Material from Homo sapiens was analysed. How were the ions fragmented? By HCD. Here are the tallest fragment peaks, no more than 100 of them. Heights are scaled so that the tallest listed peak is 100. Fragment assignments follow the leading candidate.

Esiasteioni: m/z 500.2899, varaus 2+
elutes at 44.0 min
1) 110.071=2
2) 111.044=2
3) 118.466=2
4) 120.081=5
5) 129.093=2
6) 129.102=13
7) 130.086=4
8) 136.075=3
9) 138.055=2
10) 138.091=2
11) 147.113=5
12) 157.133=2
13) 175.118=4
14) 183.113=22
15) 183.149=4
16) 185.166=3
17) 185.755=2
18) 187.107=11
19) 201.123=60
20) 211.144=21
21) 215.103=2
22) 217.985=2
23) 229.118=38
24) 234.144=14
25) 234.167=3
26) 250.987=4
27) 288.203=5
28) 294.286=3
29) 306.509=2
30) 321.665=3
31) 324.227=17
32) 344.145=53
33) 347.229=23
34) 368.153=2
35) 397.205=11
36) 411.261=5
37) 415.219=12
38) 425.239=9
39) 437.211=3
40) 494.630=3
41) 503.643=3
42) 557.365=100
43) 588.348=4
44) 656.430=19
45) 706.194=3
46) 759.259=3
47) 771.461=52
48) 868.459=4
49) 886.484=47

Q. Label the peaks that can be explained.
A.
- y1 +K, 147.113
- y2 +S, 234.144
- y3 +I, 347.229
- y5 +PL, 557.365
- y6 +V, 656.430
- y7 +D, 771.461
- y8 +D, 886.484
- b2 +LD, 229.118
- b3 +D, 344.145
- y1-H2O, 129.102
- y1-NH3, 130.086
- a2, 201.123
- PL-CO internal, 183.149
- DV-CO internal, 187.107
- PL internal, 211.144
- DV internal, 215.103
- PLI internal, 324.227
- PLIS internal, 411.261
- DVPL internal, 425.239

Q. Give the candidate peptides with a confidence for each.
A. LDDVPLISK, probability 99%

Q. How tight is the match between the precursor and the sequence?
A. With a calculated m/z of 500.2897, the error comes to +0.4 ppm.